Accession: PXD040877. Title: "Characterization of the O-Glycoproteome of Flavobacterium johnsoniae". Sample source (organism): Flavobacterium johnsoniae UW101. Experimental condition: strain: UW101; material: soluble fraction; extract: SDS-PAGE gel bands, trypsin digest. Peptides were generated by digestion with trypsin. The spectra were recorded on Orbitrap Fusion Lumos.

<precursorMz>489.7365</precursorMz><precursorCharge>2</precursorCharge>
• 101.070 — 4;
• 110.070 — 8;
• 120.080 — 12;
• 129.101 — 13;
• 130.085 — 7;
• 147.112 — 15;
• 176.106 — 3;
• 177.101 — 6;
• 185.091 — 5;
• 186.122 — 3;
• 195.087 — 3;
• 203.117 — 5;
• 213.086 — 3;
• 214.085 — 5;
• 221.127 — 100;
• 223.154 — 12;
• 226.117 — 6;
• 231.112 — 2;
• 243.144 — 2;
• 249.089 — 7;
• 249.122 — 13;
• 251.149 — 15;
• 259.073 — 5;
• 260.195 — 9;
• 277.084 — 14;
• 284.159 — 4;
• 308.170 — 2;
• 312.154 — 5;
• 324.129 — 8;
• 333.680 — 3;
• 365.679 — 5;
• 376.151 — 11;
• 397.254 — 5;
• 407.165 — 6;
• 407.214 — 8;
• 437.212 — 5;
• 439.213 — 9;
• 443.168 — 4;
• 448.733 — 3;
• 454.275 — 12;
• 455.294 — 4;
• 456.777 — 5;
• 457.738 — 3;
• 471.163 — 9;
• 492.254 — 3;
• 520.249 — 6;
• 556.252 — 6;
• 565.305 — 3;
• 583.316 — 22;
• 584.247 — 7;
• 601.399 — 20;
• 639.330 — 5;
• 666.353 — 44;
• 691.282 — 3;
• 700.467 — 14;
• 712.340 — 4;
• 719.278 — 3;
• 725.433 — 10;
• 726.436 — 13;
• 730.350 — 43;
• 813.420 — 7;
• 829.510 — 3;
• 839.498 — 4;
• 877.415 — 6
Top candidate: TFM[Oxidation]EGHIK 99%
PTMs: oxidation on M3
Chemical formula: C43H67N11O13S
Calculated mass: 977.4641 Da
Mass error: -5.7 ppm
Bond coverage: 7 of 7
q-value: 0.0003
Source protein: Haem-binding domain-containing protein (Fjoh_3068, A5FFD0)
Residues: 77-84
Species: Flavobacterium johnsoniae
Observed mass: 977.458 Da
Order not shown by the fragments: none
Peak assignments: y1 147.112 | y2 260.195 | y3 397.254 | y4 454.275 | y5 583.316 | y6 730.350 | y6++ 365.679 | y7 877.415 | y7++ 439.213 | b2 249.122 | b6 719.278 | y1-H2O 129.101 | y1-NH3 130.085 | y5-H2O 565.305 | y6-CH4SO 666.353 | y6-H2O 712.340 | y6-CH4SO++ 333.680 | y7-CH4SO 813.420 | y7-CH4SO++ 407.214 | b2-H2O 231.112 | a2 221.127 | a6 691.282 | p-CH4SO++ 457.738 | internal GH 195.087 | internal HI-CO 223.154 | internal M[Oxidation]E-CO 249.089 | internal HI 251.149 | internal M[Oxidation]E-H2O 259.073 | internal M[Oxidation]E 277.084 | internal GHI 308.170 | internal EGH 324.129 | internal EGHI 437.212 | internal M[Oxidation]EGH 471.163 | immonium H 110.070 | immonium F 120.080